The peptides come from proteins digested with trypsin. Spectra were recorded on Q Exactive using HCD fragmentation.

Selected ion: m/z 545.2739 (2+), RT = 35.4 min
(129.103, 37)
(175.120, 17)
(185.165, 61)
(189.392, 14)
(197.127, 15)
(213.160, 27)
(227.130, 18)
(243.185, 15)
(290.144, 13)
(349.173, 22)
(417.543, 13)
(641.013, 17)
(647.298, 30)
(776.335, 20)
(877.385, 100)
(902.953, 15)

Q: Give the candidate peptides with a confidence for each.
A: VLTEN(+0.98)EIDR
Chance of being right: 95%

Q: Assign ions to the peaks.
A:
175.12	y1
185.17	a2
213.16	b2
290.14	y2
647.30	y5
776.34	y6
877.39	y7

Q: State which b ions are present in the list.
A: b2.